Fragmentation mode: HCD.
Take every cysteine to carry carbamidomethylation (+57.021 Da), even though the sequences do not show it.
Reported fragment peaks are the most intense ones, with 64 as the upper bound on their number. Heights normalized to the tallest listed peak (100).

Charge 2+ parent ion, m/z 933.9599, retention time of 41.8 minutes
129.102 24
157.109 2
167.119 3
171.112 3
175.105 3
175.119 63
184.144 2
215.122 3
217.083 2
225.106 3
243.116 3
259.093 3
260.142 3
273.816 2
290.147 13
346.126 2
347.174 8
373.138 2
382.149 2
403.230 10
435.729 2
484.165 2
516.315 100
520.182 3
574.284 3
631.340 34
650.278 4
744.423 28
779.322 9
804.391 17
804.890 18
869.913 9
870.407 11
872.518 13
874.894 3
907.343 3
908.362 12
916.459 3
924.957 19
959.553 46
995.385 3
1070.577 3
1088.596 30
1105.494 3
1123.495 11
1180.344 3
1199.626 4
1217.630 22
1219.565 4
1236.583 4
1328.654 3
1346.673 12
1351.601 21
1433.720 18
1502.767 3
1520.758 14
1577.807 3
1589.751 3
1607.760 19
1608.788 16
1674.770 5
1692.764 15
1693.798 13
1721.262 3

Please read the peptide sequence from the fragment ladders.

The precursor, m/z 933.9599 with charge state 2+, has neutral mass 1865.905 Da.

The y ladder begins at 19.018 (water plus a proton) and is read from the C-terminus:
y1 175.119: +156.101 = R
y2 290.147: +115.028 = D
y3 403.230: +113.083 = L/I
y4 516.315: +113.085 = L/I
y5 631.340: +115.025 = D
y6 744.423: +113.083 = L/I
y7 872.518: +128.095 = K
y8 959.553: +87.035 = S
y9 1088.596: +129.043 = E
y10 1217.630: +129.034 = E
y11 1346.673: +129.043 = E
y12 1433.720: +87.047 = S
y13 1520.758: +87.038 = S
End of the y ladder to MH+: 346.15 = an open gap

b-ion ladder, read starting at the N-terminus, from a single proton (1.007):
b2 260.142: +259.135 = a gap, perhaps K + M
b3 347.174: +87.032 = S
b 650.278: +303.104 = an open gap
b 779.322: +129.044 = E
b 908.362: +129.040 = E
b 995.385: +87.023 = S
b 1123.495: +128.110 = K
b 1236.583: +113.088 = L/I
b 1351.601: +115.018 = D

From these steps alone: [gap 259.135]SSSEEESKLDLLDR. Read L as L or I.

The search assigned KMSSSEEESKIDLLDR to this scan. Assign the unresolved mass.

KM accounts for the 259.135 gap (calc. 259.135).
Whole peptide: calculated 1865.904 Da, measured 1865.905.

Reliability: secure
Identified fragments: 157.109 y1-H2O; 175.119 y1; 217.083 SE internal; 243.116 b2-NH3; 259.093 EE internal; 260.142 b2; 290.147 y2; 346.126 SEE internal; 347.174 b3; 403.230 y3; 516.315 y4; 631.340 y5; 650.278 b6; 744.423 y6; 779.322 b7; 804.391 y14++; 804.890 y14++ 13C; 869.913 y15++; 870.407 y15++ 13C; 872.518 y7; 908.362 b8; 924.957 precursor-H2O++; 959.553 y8; 995.385 b9; 1070.577 y9-H2O; 1088.596 y9; 1105.494 b10-H2O; 1123.495 b10; 1199.626 y10-H2O; 1217.630 y10; 1219.565 b11-NH3; 1236.583 b11; 1328.654 y11-H2O; 1346.673 y11; 1351.601 b12; 1433.720 y12; 1520.758 y13; 1589.751 y14-H2O; 1607.760 y14; 1674.770 b15-H2O